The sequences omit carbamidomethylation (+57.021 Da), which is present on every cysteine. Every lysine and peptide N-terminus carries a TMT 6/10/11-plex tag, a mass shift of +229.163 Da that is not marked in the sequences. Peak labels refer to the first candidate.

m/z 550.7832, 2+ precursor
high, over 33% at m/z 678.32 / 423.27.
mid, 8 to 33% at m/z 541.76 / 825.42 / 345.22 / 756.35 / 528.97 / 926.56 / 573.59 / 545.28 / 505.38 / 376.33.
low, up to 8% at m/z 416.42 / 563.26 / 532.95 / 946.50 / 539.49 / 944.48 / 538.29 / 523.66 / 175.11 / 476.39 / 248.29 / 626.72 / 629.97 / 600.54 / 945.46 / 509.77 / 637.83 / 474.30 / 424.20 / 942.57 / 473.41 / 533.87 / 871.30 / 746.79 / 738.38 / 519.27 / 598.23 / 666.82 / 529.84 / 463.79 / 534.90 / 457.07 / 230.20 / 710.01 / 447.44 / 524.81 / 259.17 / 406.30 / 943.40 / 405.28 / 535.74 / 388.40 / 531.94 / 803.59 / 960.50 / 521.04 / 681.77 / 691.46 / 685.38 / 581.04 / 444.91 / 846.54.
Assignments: 678.32 [b4], 423.27 [y3], 541.76 [parent-H2O^2], 825.42 [b5], 345.22 [b1], 756.35 [y6], 926.56 [b6], 545.28 [b3-H2O], 563.26 [b3], 538.29 [y4], 175.11 [y1], 424.20 [y3 M+1], 738.38 [y6-H2O], 259.17 [y2-NH3], 406.30 [y3-NH3], 405.28 [y3-H2O], 685.38 [y5]
Best match: DAFDFTR - firm
Modifications: only the fixed ones; Formula: C47[13C]4H74N11[15N]O15; Monoisotopic mass: 1099.5501 Da; Backbone bonds with an ion: 6 of 6; Protein: GTP cyclohydrolase II (PAPYR_2624, A0ABQ8USU8); Protein positions: 62-68; Protein's organism: Paratrimastix pyriformis; Observed mass: 1099.552 Da

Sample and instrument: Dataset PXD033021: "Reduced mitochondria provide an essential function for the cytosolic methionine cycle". The sample derives from Paratrimastix pyriformis. The sample: material: cells; tmt channels: differential centrifugation subcellular fractions (LOPIT). The digesting enzyme was trypsin. The instrument in this experiment was Orbitrap Fusion; ions were fragmented by CID. The fragment scans are low resolution (about ±0.5 m/z).